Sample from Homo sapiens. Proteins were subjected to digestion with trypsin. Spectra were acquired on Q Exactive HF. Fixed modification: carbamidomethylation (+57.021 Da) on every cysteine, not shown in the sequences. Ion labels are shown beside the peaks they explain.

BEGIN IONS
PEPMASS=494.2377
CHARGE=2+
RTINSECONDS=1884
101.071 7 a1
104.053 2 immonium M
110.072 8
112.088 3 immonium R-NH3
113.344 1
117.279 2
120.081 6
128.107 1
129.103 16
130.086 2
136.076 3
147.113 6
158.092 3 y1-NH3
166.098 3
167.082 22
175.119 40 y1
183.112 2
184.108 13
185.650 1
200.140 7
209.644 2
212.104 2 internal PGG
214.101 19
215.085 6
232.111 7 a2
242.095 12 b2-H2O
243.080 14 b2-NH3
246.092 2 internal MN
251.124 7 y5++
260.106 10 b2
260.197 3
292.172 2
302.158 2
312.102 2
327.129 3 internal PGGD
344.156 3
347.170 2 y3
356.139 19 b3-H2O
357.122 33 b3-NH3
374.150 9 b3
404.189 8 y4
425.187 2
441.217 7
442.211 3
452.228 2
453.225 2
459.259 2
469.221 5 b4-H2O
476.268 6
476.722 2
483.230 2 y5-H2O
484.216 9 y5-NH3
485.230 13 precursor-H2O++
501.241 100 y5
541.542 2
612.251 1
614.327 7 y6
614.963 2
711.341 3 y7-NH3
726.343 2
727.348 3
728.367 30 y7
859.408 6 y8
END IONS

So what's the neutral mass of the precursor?
986.461 Da, which is the difference m/z − 1.00728 multiplied by 2.

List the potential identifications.
QMNIPGGDR
Probability correct: 99%

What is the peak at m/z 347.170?
The ion y3 accounts for m/z 347.170: the last 3 residues (GDR), charge 1+.

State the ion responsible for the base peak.
What appears at m/z 501.241 is y5, namely the last 5 residues (PGGDR), charge 1+.

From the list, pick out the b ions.
b2 and b3.